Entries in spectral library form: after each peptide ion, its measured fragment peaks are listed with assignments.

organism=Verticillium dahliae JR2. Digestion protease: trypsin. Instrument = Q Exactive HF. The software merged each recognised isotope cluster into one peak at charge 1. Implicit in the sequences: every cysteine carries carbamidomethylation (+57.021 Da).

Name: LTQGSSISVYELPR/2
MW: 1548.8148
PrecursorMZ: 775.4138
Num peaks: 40
119.082 46
136.076 112 immonium Y
142.123 59
152.107 46
175.119 75 y1
186.087 85 int(QG)
187.144 167 a2
197.128 171 b2-H2O
212.103 38 int(TQ-H2O)
215.139 91 b2
230.113 137 int(TQ)
240.097 46
255.109 45 int(QGS-H2O)
255.145 68 y2-NH3
271.103 49
272.172 334 y2
273.118 53 int(QGS)
287.135 62 int(TQG)
325.115 53
325.185 113 b3-H2O
348.191 44
385.256 243 y3
400.218 41 b4
410.203 57
438.198 44
514.299 120 y4
538.261 45
556.267 50 b6-H2O
578.246 37
677.361 442 y5
770.407 64
863.462 999 y7
976.546 313 y8
1063.578 405 y9
1104.531 52
1150.611 304 y10
1207.632 808 y11
1317.679 243 y12-H2O
1318.662 107 y12-NH3
1335.690 162 y12
Certainty: 0.99

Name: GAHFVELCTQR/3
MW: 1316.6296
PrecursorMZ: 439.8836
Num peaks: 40
102.055 93 immonium E
110.072 219 immonium H
116.017 72
120.081 242 immonium F
129.066 76 b2
129.103 153
133.043 388 immonium C(cam)
136.076 116
158.093 72 y1-NH3
175.119 435 y1
197.129 127
214.155 70
215.138 71
222.929 71
230.113 70 int(TQ)
242.637 142
248.113 115 b3-H2O
266.125 516 b3
276.667 77
285.135 106 int(HF)
286.150 128 y2-NH3
298.152 74
303.177 205 y2
307.157 38
354.695 70
385.200 170 a4
392.172 40
404.225 999 y3
413.194 326 b4
455.236 470 int(AHFV)
481.256 39
484.266 95 a5
512.259 400 b5
524.221 67
547.230 89 y4-NH3
564.255 990 y4
623.290 69 b6-H2O
641.304 709 b6
677.340 190 y5
754.389 43 b7
Certainty: 0.99

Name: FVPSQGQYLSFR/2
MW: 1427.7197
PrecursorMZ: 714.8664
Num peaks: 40
101.071 65 immonium Q
110.072 57
117.066 31
120.081 299 immonium F
129.103 71
136.076 82 immonium Y
147.113 34
155.082 44
157.097 93 int(PS-CO)
159.076 50
173.092 33
175.119 90 y1
185.092 111 int(PS)
187.071 53
193.097 33
200.103 31
201.088 35
216.098 33 int(SQ)
219.150 300 a2
247.145 56 b2
295.140 97 int(PSQ-H2O)
313.150 54 int(PSQ)
370.169 36
409.220 132 y3
522.305 102 y4
524.333 39
637.415 31
685.368 153 y5
813.426 76 y6
870.449 362 y7
980.497 88 y8-H2O
981.478 39 y8-NH3
998.510 183 y8
1067.517 64
1085.538 322 y9
1095.516 38
1165.573 140 y10-NH3
1182.591 999 y10
1257.619 64
1895.902 37
Certainty: 0.99

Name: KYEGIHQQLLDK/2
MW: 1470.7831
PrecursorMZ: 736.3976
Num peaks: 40
129.102 265 y1-H2O
130.086 69 y1-NH3
136.076 52 immonium Y
141.102 78
147.113 118 y1
169.097 131
219.098 38
247.109 150
262.140 165 y2
292.166 39 b2
316.150 308
318.180 40
375.224 93 y3
403.197 38 b3-H2O
421.207 46 b3
488.309 34 y4
581.815 39 y10-H2O++
591.317 69 b5
594.314 43
727.396 77 precursor-H2O++
727.891 92 precursor-NH3++
728.381 90 b6
743.357 40
744.423 47 y6
856.432 33 b7
881.484 137 y7
984.492 95 b8
1022.535 34
1051.590 106 y9
1069.585 39 a9
1097.574 136 b9
1121.611 73
1180.627 103 y10
1210.656 81 b10
1211.686 40
1325.684 139 b11
1343.694 211 y11
1366.702 68
1469.763 93
1471.796 999 precursor
Certainty: 0.99